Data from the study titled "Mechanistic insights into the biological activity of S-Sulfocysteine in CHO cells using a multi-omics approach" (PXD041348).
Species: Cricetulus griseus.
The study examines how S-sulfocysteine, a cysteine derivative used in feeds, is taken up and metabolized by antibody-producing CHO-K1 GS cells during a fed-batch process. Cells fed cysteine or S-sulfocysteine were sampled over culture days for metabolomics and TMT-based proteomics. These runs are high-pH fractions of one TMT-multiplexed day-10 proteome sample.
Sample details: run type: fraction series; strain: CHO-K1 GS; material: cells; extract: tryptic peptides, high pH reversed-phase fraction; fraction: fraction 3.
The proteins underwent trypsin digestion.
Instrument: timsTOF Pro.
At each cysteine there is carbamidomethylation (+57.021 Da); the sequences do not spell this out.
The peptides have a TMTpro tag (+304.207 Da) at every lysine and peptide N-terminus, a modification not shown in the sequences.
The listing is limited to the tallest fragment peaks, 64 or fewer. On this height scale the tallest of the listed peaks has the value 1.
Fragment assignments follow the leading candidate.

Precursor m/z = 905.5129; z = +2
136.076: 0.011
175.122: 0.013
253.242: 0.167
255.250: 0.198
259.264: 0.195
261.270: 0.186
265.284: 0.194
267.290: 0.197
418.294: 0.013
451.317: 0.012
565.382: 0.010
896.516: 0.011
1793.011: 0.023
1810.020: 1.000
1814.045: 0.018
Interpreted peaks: 1810.020 p, 418.294 b_1, 451.317 y_1, 136.076 Y immonium, 896.516 p-H2O++
Assignment: IFSNTESYLK, tentative
Neutral mass: 1809.011 Da